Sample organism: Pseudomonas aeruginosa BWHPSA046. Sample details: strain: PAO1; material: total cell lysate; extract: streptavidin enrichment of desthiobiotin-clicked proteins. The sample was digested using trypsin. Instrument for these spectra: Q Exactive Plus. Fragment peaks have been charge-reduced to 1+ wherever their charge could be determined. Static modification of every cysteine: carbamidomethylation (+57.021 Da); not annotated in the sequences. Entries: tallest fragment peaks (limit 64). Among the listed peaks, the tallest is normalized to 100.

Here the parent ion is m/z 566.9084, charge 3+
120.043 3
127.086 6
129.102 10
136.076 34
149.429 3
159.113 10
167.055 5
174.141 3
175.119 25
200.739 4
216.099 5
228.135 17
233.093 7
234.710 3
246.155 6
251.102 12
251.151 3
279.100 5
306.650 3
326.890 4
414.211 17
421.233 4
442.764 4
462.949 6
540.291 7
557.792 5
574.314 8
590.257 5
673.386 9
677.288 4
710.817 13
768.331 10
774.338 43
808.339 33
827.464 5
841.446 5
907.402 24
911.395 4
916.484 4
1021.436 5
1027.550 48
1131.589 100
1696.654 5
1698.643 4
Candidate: YDSGDHLHPSDEGNR
P(correct): 99%
Molecular formula: C69H99N23O28; Mass error: +0.2 ppm; Cleavages seen: 7 of 14; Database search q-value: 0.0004; Residues whose order the peaks leave open: S3-L7, D11-N14
Marked peaks: {"y1": 175.119, "y5": 590.257, "y6": 677.288, "y7": 774.338, "y8": 911.395, "y13++": 710.817, "y14++": 768.331, "b2": 279.100, "a2": 251.102, "imm. Y": 136.076}